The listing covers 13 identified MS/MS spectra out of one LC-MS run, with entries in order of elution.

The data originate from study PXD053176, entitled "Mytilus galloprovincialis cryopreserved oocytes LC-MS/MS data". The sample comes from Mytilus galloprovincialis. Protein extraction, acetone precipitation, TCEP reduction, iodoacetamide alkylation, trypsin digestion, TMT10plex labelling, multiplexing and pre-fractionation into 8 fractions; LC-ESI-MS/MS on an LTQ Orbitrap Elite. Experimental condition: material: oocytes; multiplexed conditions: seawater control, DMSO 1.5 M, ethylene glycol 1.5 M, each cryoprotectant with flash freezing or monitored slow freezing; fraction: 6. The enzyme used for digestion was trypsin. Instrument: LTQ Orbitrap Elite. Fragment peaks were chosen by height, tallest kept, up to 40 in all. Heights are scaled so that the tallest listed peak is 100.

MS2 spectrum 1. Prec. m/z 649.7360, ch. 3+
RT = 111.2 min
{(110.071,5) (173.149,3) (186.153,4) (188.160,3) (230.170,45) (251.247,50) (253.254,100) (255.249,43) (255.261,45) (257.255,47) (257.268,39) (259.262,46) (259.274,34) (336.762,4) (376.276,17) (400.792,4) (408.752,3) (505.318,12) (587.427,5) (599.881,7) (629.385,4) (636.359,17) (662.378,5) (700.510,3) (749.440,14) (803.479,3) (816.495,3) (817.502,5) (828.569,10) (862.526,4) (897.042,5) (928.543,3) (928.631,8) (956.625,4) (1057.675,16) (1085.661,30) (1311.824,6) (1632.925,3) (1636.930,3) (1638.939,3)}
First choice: [TMT6plex]-K[TMT6plex]LQQELLMEK[TMT6plex]
Estimated confidence: 99%
Fragment annotation: y1 376.276, y2 505.318, y3 636.359, y4 749.440, y5 862.526, b1 587.427, b2 700.510, b3 828.569, b4 956.625, b5 1085.661, b6++ 599.881, a4 928.631, a5 1057.675, intact tag 230.170

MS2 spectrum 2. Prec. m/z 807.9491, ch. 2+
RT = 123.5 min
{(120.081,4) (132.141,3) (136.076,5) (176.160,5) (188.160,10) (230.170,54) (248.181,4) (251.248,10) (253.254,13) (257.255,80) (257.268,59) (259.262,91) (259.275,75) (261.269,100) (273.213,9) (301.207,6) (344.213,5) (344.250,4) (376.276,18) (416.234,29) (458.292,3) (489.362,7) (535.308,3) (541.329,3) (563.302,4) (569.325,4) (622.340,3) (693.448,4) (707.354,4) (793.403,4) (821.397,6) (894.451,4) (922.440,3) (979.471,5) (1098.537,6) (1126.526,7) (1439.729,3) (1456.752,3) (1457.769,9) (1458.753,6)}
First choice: [TMT6plex]-ADFSGNTGFLK[TMT6plex]
Estimated confidence: 99%
Fragment annotation: y1 376.276, y2 489.362, y4 693.448, b1 301.207, b2 416.234, b3 563.302, b5 707.354, b6 821.397, b7 922.440, b8 979.471, b9 1126.526, a1 273.213, a3 535.308, a6 793.403, a7 894.451, a9 1098.537, immonium F 120.081, intact tag 230.170

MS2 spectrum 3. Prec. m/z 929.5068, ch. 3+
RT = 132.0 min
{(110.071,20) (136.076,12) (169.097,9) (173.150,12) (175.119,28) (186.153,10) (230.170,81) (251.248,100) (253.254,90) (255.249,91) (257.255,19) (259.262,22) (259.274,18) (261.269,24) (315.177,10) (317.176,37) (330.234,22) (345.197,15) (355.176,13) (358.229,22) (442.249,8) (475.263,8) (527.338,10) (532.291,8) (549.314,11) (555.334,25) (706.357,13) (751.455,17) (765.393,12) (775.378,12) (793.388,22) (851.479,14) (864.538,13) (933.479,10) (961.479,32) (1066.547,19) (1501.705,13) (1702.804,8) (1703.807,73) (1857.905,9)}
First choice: [TMT6plex]-DPIPVLPTVHYNM[Oxidation]GGVPTNYK[TMT6plex]
Estimated confidence: 90%
Fragment annotation: y5 851.479, b1 345.197, b2 442.249, b3 555.334, b5 751.455, b6 864.538, a3 527.338, immonium H 110.071, immonium Y 136.076, intact tag 230.170
Probably mixed in: [TMT6plex]-QSSSSSPAWYGFGLR, 2+, precursor 929.97. Ions: y1 175.119, b3 532.291, y5 549.314, b5 706.357, b6 793.388, b8 961.479, y9 1066.547, y14 1501.705

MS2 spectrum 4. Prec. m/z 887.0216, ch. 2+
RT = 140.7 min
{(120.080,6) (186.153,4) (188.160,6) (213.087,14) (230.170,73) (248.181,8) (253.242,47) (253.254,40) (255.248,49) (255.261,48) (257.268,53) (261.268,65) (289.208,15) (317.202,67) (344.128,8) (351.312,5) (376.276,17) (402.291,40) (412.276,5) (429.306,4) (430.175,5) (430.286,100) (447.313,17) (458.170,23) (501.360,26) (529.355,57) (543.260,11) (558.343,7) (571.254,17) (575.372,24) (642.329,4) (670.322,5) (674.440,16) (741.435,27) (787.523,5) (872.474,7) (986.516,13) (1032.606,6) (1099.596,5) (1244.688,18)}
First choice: [TMT6plex]-SLVPDMNLVQAK[TMT6plex]
Estimated confidence: 99%
Fragment annotation: y1 376.276, y2 447.313, y3 575.372, y4 674.440, y5 787.523, y7 1032.606, y9 1244.688, b1 317.202, b2 430.286, b3 529.355, b5 741.435, b6 872.474, b7 986.516, b8 1099.596, y2-H2O 429.306, y3-NH3 558.343, b2-H2O 412.276, a1 289.208, a2 402.291, a3 501.360, internal PD 213.087, internal PDM 344.128, internal PDMN 458.170, internal PDMNL 571.254, internal PDMNLV 670.322, intact tag 230.170

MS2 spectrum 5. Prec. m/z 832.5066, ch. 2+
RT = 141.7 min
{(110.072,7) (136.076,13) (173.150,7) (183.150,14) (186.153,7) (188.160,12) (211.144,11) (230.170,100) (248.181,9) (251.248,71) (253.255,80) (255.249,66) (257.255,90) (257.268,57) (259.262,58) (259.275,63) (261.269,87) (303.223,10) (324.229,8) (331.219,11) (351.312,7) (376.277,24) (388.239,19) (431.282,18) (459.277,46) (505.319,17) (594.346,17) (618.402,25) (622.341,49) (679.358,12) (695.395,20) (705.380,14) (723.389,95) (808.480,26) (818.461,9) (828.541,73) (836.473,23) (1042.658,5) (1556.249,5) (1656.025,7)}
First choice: [TMT6plex]-TGAYTIPILEK[TMT6plex]
Estimated confidence: 99%
Fragment annotation: y1 376.277, y2 505.319, y3 618.402, y5 828.541, b1 331.219, b2 388.239, b3 459.277, b4 622.341, b5 723.389, b6 836.473, b5-H2O 705.380, b6-H2O 818.461, a1 303.223, a3 431.282, a4 594.346, a5 695.395, a6 808.480, internal IPI 324.229, immonium Y 136.076, intact tag 230.170

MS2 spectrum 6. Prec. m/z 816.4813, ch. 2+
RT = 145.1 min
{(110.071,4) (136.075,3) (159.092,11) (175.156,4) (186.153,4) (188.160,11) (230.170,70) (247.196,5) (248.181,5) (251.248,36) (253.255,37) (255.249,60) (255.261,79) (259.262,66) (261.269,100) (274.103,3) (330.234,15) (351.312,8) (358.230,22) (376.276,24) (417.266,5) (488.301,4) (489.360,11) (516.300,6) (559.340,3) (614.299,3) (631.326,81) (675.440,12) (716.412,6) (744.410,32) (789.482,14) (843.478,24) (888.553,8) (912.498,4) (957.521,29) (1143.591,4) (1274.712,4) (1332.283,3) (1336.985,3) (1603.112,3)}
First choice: [TMT6plex]-QSADIVNWLK[TMT6plex]
Estimated confidence: 99%
Fragment annotation: y1 376.276, y2 489.360, y3 675.440, y4 789.482, y5 888.553, b1 358.230, b3 516.300, b4 631.326, b5 744.410, b6 843.478, b7 957.521, b8 1143.591, b4-NH3 614.299, a1 330.234, a2 417.266, a3 488.301, a5 716.412, internal SAD 274.103, immonium W 159.092, intact tag 230.170

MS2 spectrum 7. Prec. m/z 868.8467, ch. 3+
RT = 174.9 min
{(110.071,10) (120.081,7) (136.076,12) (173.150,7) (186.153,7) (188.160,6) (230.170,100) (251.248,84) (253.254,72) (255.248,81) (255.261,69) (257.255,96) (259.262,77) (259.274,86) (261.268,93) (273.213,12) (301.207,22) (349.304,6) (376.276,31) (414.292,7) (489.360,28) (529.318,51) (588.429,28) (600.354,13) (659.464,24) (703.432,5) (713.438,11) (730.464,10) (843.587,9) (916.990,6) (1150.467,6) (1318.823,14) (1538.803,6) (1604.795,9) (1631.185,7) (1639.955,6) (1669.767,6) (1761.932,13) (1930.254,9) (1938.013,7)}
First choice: [TMT6plex]-ALDALK[TMT6plex]EFNADDAIAVLK[TMT6plex]
Estimated confidence: 99%
Fragment annotation: y1 376.276, y2 489.360, y3 588.429, y4 659.464, y6 843.587, b1 301.207, b2 414.292, b3 529.318, b4 600.354, b5 713.438, b12 1761.932, b13++ 916.990, a1 273.213, immonium F 120.081, intact tag 230.170

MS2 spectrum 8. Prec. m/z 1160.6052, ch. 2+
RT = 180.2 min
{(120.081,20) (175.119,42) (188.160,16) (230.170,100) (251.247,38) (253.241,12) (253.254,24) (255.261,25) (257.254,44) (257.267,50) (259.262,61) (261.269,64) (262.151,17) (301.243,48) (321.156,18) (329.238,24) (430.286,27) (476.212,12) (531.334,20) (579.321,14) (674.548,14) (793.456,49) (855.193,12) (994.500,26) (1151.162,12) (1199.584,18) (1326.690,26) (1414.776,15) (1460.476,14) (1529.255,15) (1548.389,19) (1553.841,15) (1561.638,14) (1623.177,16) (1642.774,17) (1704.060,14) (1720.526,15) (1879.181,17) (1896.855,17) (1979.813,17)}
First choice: [TMT6plex]-VTTFSNDFGITDLTQIYR
Estimated confidence: 90%
Fragment annotation: y1 175.119, y4 579.321, y6 793.456, b1 329.238, b2 430.286, b3 531.334, b7 994.500, y2-NH3 321.156, a1 301.243, immonium F 120.081, intact tag 230.170

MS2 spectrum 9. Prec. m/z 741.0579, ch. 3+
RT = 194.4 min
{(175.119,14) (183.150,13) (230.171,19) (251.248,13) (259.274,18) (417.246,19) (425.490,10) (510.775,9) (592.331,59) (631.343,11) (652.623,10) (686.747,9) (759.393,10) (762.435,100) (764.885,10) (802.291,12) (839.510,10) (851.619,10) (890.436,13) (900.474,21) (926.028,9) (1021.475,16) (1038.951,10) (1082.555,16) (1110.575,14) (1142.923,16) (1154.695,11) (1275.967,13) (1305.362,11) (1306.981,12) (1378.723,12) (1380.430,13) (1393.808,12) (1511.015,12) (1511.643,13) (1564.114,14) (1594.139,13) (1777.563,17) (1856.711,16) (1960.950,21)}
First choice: [TMT6plex]-FTNLGPILDMC[Carbamidomethyl]VVDLER
Estimated confidence: 90%
Fragment annotation: y1 175.119, y3 417.246, y5 631.343, y7 890.436, y8 1021.475, b3 592.331, b5 762.435, intact tag 230.171

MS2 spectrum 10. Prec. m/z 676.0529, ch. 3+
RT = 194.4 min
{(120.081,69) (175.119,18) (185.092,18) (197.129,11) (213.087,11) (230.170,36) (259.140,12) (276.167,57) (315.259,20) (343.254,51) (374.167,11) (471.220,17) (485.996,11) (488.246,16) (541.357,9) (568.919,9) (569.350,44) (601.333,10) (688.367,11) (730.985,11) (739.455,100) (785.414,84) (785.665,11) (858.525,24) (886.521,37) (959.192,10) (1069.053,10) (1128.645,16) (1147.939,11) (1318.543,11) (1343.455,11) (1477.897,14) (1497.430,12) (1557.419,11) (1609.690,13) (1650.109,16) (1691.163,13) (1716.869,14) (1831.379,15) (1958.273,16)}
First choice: [TMT6plex]-IPEIGFLEIPSLPDTR
Estimated confidence: 99%
Fragment annotation: y1 175.119, y2 276.167, y4 488.246, y5 601.333, y6 688.367, y7 785.414, b1 343.254, b3 569.350, b5 739.455, b6 886.521, b8 1128.645, y2-NH3 259.140, y3-NH3 374.167, y4-NH3 471.220, a1 315.259, a3 541.357, a6 858.525, internal PS 185.092, internal PD 213.087, immonium F 120.081, intact tag 230.170

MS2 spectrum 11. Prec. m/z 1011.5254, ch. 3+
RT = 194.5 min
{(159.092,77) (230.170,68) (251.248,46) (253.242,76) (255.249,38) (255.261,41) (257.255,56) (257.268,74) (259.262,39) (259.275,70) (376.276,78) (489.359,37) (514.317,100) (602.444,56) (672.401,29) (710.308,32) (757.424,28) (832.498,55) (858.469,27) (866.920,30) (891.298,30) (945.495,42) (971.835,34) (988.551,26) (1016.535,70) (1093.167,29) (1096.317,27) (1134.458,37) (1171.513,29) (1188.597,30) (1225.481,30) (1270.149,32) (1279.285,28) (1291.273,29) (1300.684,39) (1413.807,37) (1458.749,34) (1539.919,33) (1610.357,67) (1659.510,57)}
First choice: [TMT6plex]-GLNWGTSAIGNAEWSGPC[Carbamidomethyl]LDDLLK[TMT6plex]
Estimated confidence: 90%
Fragment annotation: y1 376.276, y2 489.359, y3 602.444, y5 832.498, b3 514.317, b5 757.424, b6 858.469, b7 945.495, b8 1016.535, b11 1300.684, immonium W 159.092, intact tag 230.170

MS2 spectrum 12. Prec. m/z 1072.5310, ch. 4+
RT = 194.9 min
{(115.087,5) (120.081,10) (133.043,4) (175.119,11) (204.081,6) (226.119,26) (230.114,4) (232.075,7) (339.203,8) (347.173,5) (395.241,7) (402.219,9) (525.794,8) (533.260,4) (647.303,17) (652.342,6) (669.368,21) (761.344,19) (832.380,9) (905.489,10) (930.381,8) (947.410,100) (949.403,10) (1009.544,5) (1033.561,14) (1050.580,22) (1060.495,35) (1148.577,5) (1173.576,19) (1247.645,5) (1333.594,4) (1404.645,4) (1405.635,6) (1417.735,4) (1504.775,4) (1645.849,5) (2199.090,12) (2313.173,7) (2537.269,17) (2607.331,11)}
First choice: [TMT6plex]-GDMNNADILC[Carbamidomethyl]AFQAPQITQC[Carbamidomethyl]FVEGIVDQPRPPSNVR
Estimated confidence: 90%
Fragment annotation: y1 175.119, y6 669.368, y9 1050.580, y9++ 525.794, y16++ 905.489, y19 2199.090, b2 402.219, b3 533.260, b4 647.303, b5 761.344, b6 832.380, b7 947.410, b8 1060.495, b9 1173.576, b11 1404.645, y6-NH3 652.342, y9-NH3 1033.561, y10-NH3 1148.577, y11-NH3 1247.645, b7-NH3 930.381, internal C[Carbamidomethyl]A-CO 204.081, internal PQ 226.119, internal TQ 230.114, internal C[Carbamidomethyl]A 232.075, internal PQI 339.203, internal AFQ 347.173, immonium F 120.081, immonium C(cam) 133.043

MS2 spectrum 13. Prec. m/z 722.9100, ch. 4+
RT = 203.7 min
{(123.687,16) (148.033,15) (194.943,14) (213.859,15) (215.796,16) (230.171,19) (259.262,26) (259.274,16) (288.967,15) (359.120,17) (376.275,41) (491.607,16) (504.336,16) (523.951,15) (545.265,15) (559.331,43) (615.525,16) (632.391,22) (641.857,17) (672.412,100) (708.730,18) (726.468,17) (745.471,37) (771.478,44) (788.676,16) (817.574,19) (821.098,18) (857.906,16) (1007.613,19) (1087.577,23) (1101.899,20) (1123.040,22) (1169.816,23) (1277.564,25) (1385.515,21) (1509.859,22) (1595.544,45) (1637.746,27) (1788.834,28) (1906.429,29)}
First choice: [TMT6plex]-DLTIVSNNAGVDDFGLGLLLQQK[TMT6plex]
Estimated confidence: 90%
Fragment annotation: y1 376.275, y2 504.336, y3 632.391, y4 745.471, b3 559.331, b4 672.412, b5 771.478, intact tag 230.171